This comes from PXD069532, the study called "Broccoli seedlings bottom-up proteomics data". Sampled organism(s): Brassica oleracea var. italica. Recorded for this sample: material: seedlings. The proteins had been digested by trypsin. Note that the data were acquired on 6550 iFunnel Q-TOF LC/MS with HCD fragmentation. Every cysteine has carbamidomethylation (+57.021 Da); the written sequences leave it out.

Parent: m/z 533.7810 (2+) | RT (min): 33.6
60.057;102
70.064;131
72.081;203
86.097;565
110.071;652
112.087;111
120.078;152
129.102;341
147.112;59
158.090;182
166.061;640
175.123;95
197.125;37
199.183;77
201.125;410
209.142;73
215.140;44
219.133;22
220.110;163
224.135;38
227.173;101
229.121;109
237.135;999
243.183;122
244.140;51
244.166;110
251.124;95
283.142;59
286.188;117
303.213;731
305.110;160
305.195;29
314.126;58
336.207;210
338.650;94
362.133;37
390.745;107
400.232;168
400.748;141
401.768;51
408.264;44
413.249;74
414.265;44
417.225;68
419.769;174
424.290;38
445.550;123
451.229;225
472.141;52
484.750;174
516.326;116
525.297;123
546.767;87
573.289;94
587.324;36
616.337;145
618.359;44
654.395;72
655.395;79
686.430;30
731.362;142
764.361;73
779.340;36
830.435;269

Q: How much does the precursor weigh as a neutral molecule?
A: Applying (m/z − 1.00728) × 2 yields 1065.547 Da.

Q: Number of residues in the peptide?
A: Its length is 9 residues.

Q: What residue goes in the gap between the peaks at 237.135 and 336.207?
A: The gap amounts to 99.072; the matching residue is valine (V) at residue mass 99.068.

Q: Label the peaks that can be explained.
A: y2 (303.213), y5 (616.337), y6 (731.362), y7 (830.435), b2 (237.135), b3 (336.207), b4 (451.229), b7 (764.361), y1-NH3 (158.090), y2-NH3 (286.188), y3-H2O (400.232), a2 (209.142), Imm-P (70.064), Imm-V (72.081), Imm-H (110.071), Imm-R-NH3 (112.087)

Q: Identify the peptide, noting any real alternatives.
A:
- VHVDPTDKR - 0.90

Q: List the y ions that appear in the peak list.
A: y2, y5, y6 and y7.

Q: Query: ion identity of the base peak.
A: At m/z 237.135 the ion is b2, which denotes the first 2 residues (VH), charge 1+.

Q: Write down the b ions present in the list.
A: b2, b3, b4 and b7.

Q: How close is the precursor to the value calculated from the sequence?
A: The calculated m/z is 533.7856, so the error is -8.7 ppm.